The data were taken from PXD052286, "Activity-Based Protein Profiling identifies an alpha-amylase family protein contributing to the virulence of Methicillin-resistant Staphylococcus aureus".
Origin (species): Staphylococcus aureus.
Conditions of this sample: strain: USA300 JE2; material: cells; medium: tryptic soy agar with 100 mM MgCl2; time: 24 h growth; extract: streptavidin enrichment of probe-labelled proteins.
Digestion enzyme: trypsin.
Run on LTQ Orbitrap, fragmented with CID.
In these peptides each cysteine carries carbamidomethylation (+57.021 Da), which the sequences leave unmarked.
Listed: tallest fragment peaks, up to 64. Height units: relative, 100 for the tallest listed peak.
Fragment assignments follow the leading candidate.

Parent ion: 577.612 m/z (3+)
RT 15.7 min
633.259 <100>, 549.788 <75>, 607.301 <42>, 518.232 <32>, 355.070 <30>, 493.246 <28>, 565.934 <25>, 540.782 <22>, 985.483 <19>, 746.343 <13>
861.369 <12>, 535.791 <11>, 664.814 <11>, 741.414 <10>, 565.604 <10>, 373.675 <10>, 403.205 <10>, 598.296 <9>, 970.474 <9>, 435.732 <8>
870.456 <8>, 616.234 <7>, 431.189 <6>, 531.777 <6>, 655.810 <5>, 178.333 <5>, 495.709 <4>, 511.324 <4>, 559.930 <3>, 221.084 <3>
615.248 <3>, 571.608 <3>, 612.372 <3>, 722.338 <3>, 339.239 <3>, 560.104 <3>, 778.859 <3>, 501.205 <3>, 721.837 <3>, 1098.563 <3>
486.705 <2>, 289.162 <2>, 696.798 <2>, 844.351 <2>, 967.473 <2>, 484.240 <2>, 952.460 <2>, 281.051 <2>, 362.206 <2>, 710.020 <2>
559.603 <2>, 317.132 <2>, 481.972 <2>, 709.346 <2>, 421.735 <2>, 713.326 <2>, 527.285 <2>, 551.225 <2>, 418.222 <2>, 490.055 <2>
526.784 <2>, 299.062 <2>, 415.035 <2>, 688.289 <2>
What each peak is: y5 = 633.259, b10^2 = 549.788, b11^2 = 607.301, y4 = 518.232, b9^2 = 493.246, b10-18^2 = 540.782, b9 = 985.483, y6 = 746.343, y7 = 861.369, b12^2 = 664.814, b7 = 741.414, y6^2 = 373.675, y3 = 403.205, b11-18^2 = 598.296, b8^2 = 435.732, b8 = 870.456, y5-17 = 616.234, y7^2 = 431.189, b12-18^2 = 655.810, y8^2 = 495.709, b5 = 511.324, y5-18 = 615.248, precursor-18^3 = 571.608, b6 = 612.372, b13^2 M+1 = 722.338, b3 = 339.239, b14^2 = 778.859, y4-17 = 501.205, b13^2 = 721.837, b10 = 1098.563, y8-18^2 = 486.705, y2 = 289.162, y12^2 = 696.798, y7-17 = 844.351, b9-18 = 967.473, b9-18^2 = 484.240, b7-18^2 = 362.206, y5^2 = 317.132, b13-17^2 = 713.326, y9-18^2 = 551.225, y12-17^2 = 688.289
Peptide: KPITATEEDLDDNNR [high]
Mods: none | Formula: C70H115N21O30 | Theoretical neutral mass: 1729.8119 Da | Bond coverage: 11 of 14 | Protein match: Ribosomal RNA small subunit methyltransferase H (rsmH, P60485) | Position in protein: 284-298 | Organism: Staphylococcus aureus | Observed mass: 1729.814 Da